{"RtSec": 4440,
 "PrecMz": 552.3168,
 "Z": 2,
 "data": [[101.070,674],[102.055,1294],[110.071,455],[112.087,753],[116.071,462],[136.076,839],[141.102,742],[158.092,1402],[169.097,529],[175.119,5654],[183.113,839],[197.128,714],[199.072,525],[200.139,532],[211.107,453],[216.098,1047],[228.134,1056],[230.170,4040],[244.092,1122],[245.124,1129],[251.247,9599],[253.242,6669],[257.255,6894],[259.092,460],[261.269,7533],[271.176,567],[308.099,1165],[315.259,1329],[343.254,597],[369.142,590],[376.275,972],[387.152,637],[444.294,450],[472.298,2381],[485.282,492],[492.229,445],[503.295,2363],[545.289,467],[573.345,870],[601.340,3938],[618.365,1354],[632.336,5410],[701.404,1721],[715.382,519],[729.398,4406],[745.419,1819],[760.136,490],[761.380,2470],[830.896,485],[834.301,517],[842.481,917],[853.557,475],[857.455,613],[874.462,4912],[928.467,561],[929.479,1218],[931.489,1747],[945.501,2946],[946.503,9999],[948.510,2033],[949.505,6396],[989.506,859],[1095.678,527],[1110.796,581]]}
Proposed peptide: [TMT6plex]-IEEQLSR - very strong, 98%
From protein: dolichyl-diphosphooligosaccharide--protein glycotransferase (MGAL_10B040928, A0A8B6GD52); Protein's organism: Mytilus galloprovincialis
Peaks accounted for: 101.070 -> imm. Q; 102.055 -> imm. E; 112.087 -> imm. R-NH3; 158.092 -> y1-NH3; 175.119 -> y1; 230.170 -> tag ion; 245.124 -> y2-NH3; 315.259 -> a1; 343.254 -> b1; 369.142 -> internal-EEQ-H2O; 387.152 -> internal-EEQ; 472.298 -> b2; 485.282 -> y4-H2O; 503.295 -> y4; 573.345 -> a3; 601.340 -> b3; 632.336 -> y5; 701.404 -> a4; 729.398 -> b4; 761.380 -> y6; 842.481 -> b5

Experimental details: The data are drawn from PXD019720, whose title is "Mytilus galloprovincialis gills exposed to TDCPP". This sample is of Mytilus galloprovincialis origin. Recorded for this sample: run type: fraction series; material: gills; mixed conditions: control, solvent control (acetone) and TDCPP 10 µg/L at 7 and 28 days; extract: high pH reversed-phase peptide fraction; fraction: fraction 1. The sample was digested using trypsin. Instrument of acquisition: LTQ Orbitrap Elite.